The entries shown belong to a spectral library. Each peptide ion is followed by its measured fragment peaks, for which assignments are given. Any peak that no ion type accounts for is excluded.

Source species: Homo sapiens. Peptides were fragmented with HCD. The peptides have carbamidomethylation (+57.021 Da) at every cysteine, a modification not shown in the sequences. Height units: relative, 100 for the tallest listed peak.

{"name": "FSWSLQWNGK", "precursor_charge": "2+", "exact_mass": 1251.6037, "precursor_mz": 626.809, "mz_array": [120.081, 129.102, 130.086, 147.113, 159.092, 173.128, 183.112, 186.123, 201.123, 204.134, 207.113, 217.097, 235.107, 242.150, 246.123, 256.107, 274.118, 301.154, 315.144, 318.177, 329.181, 343.139, 358.153, 361.149, 369.193, 387.202, 403.175, 421.188, 428.226, 486.243, 487.232, 490.207, 501.244, 504.256, 508.218, 509.759, 515.263, 544.271, 603.293, 615.289, 632.314, 728.371, 745.398, 814.418, 815.404, 832.430, 1000.503, 1001.488, 1018.509, 1087.529, 1088.523, 1105.541], "intensity_array": [72, 10, 3, 5, 100, 4, 2, 2, 5, 16, 35, 2, 17, 4, 12, 7, 18, 6, 3, 26, 7, 5, 2, 3, 4, 2, 11, 3, 2, 3, 11, 7, 4, 42, 2, 3, 5, 2, 2, 25, 24, 4, 39, 5, 9, 76, 2, 7, 33, 4, 5, 19], "ion": ["Imm-F", "y1-H2O", "y1-NH3", "y1", "Imm-W", "SL-CO internal", "SL-H2O internal", "y2-H2O", "SL internal", "y2", "a2", "b2-H2O", "b2", "LQ internal", "SW-CO internal", "SW-H2O internal", "SW internal", "y3-NH3", "QW internal", "y3", "SLQ internal", "SWS-H2O internal", "WNG internal", "SWS internal", "WSL-H2O internal", "WSL internal", "b3-H2O", "b3", "LQW internal", "y4-H2O", "y4-NH3", "b4-H2O", "y8-NH3^2", "y4", "b4", "y8^2", "WSLQ internal", "y9-H2O^2", "b5-H2O", "y5-NH3", "y5", "y6-NH3", "y6", "y7-H2O", "y7-NH3", "y7", "y8-H2O", "y8-NH3", "y8", "y9-H2O", "y9-NH3", "y9"]}
How sure: almost certain, 99%

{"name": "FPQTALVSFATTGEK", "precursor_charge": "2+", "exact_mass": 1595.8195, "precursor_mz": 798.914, "mz_array": [120.080, 129.102, 147.112, 217.133, 226.119, 230.113, 245.127, 300.192, 309.155, 327.166, 333.176, 355.175, 373.187, 398.202, 434.224, 474.230, 511.287, 527.261, 535.276, 545.267, 606.307, 658.354, 667.846, 716.869, 725.382, 753.375, 790.407, 840.405, 939.477, 1052.565, 1123.598, 1224.640, 1335.659, 1352.692], "intensity_array": [28, 13, 9, 41, 61, 10, 24, 7, 26, 26, 11, 9, 30, 27, 28, 13, 7, 8, 25, 11, 25, 9, 10, 32, 42, 37, 9, 100, 95, 74, 51, 64, 11, 28], "ion": ["Imm-F", "y1-H2O", "y1", "a2", "PQ internal", "QT internal", "b2", "LVS internal", "PQT-H2O internal", "PQT internal", "y3", "b3-H2O", "b3", "PQTA internal", "y4", "b4", "PQTAL internal", "b5-H2O", "y5", "b5", "y6", "b6", "y13-H2O^2", "y14-NH3^2", "y14^2", "y7", "precursor-NH3^2", "y8", "y9", "y10", "y11", "y12", "y13-NH3", "y13"]}
How sure: almost certain, 99%